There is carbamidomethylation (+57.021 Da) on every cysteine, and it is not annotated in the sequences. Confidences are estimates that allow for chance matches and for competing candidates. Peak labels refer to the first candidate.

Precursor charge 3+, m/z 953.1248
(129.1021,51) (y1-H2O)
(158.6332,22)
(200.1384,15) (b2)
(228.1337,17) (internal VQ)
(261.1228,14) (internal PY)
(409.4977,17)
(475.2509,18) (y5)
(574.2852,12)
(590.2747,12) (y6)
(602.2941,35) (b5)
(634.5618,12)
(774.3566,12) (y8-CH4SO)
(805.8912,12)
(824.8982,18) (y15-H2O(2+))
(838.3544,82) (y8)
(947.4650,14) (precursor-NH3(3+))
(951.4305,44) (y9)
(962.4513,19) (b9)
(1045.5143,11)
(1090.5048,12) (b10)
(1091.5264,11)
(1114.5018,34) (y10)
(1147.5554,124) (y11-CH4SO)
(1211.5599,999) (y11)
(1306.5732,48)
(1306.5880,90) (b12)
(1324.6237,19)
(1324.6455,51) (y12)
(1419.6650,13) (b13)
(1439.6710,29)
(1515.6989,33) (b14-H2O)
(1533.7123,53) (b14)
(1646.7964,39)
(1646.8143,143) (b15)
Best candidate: AKCELSSSVQTDINLPYLTM[+15.9949]DSSGPK
Conf.: confident
Modifications: oxidation on M20 | Molecular formula: C120H197N31O45S2 | Calculated monoisotopic mass: 2856.3521 Da | Share of listed intensity explained: 89% | Protein match: Stress-70 protein, mitochondrial (HSPA9, P38646) | Observed mass: 2856.353 Da | Residues the ladder does not order: A1-K2, C3-L5, S6-V9, T11-D12, T19-M20, S22-K26

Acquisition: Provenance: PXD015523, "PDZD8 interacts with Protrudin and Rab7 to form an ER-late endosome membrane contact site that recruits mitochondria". Derived from Homo sapiens. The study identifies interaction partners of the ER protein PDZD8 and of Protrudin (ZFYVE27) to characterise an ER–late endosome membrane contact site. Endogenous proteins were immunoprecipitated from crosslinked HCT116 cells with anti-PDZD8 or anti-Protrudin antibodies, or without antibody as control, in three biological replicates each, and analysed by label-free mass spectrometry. Sample conditions: strain: HCT116; material: cells; treatment: DSP crosslinking; extract: immunoprecipitation, on-bead tryptic digest. Proteolysis: trypsin. Data were collected on Q Exactive Plus. Fragments with a clear isotope pattern were recalculated as singly charged ions.